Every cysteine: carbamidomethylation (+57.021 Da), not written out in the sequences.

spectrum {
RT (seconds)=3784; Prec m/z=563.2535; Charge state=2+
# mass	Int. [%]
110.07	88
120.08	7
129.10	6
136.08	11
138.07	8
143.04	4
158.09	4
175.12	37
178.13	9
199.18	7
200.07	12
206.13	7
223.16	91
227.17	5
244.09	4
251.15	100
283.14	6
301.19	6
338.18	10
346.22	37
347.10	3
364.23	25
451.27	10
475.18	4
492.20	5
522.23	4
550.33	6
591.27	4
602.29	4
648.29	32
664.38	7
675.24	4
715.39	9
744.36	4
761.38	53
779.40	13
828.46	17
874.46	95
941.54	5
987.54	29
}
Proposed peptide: [+27.9949]-GGGM[+15.9949]DNVLYR (0.85)
Modifications: formylation on the N-terminus and oxidation on M4; Formula: C46H72N14O17S; Backbone bonds with an ion: 8 of 9; Source protein: Cytochrome c oxidase subunit 7A1, mitochondrial (Cox7a1, P56392); Observed mass: 1124.492 Da
Fragment assignments: y1 175.12, y2 338.18, y3 451.27, y4 550.33, y5 664.38, y6 779.40, b2 143.04, b3 200.07, b4 347.10, b7 675.24, y1-17 158.09, imm Y 136.08

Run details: The sample derives from Mus musculus. Sample details: genotype: wild type; material: heart; extract: integral membrane fraction (carbonate-extracted); time: adult. The digesting enzyme was trypsin.